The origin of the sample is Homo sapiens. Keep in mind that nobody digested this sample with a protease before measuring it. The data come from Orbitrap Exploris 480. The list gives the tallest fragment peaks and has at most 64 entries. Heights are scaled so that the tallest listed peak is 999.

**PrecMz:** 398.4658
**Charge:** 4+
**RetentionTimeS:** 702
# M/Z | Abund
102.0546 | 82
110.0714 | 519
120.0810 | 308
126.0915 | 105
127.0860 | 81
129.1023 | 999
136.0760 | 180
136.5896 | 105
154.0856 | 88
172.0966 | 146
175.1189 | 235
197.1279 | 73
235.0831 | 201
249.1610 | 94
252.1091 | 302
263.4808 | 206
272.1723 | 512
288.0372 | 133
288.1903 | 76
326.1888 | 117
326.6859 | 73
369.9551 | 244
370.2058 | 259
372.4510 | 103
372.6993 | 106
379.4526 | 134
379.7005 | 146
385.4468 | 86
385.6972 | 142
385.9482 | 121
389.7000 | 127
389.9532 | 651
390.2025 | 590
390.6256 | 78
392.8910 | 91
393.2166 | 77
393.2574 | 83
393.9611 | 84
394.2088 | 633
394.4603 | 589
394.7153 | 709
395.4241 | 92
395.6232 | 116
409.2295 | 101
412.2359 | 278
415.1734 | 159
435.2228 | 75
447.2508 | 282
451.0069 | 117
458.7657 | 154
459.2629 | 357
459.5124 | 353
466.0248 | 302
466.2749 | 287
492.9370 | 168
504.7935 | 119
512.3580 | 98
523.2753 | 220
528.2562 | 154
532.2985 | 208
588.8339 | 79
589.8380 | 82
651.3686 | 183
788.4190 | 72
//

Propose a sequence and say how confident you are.
NHYLFKHKNHPR
Assignment confidence: 99%

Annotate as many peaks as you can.
- y1, 175.1189
- y2, 272.1723
- y2(2+), 136.5896
- y3, 409.2295
- y4, 523.2753
- y5, 651.3686
- y5(2+), 326.1888
- y6, 788.4190
- y6(2+), 394.7153
- y6(3+), 263.4808
- y7(2+), 458.7657
- y8(2+), 532.2985
- y9(2+), 588.8339
- y9(3+), 392.8910
- y10(3+), 447.2508
- y11(3+), 492.9370
- y11(4+), 369.9551
- b2, 252.1091
- b3, 415.1734
- b4, 528.2562
- b2-NH3, 235.0831
- p-H2O(4+), 393.9611
- p-NH3(4+), 394.2088
- immonium H, 110.0714
- immonium F, 120.0810
- immonium Y, 136.0760
- y11(4+) isotope, 370.2058
- p-NH3(4+) isotope, 394.4603